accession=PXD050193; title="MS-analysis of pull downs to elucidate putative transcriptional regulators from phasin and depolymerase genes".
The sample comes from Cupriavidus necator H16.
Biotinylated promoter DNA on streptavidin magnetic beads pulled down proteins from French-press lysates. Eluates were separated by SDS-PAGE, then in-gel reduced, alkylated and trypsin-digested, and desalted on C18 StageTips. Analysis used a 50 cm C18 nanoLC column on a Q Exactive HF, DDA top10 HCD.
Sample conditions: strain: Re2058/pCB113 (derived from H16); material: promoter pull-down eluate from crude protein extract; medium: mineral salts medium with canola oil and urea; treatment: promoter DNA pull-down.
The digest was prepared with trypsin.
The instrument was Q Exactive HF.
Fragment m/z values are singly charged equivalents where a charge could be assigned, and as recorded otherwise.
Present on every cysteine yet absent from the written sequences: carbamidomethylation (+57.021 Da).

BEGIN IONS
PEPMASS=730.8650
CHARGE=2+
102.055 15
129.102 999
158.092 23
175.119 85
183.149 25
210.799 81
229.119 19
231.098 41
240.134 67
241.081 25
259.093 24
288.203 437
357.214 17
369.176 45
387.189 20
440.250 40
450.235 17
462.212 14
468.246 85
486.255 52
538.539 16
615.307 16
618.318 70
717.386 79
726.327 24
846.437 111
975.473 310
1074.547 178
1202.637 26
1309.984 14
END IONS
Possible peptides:
- EEKVEEVSQDLR, secure
PTMs: none
Molecular formula: C60H101N17O25
Calculated monoisotopic mass: 1459.7155 Da
Mass error: -0.0 ppm
Cleavages seen: 8 of 11
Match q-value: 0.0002
Protein's organism: Cupriavidus necator
Peaks accounted for:
a1: 102.06
y1-NH3: 158.09
y1: 175.12
VE internal: 229.12
a2: 231.10
b2-H2O: 241.08
b2: 259.09
y2: 288.20
EKV internal: 357.21
b3-H2O: 369.18
b3: 387.19
b4-H2O: 468.25
b4: 486.26
b5: 615.31
y5: 618.32
y6: 717.39
b6-H2O: 726.33
y7: 846.44
y8: 975.47
y9: 1074.55
y10: 1202.64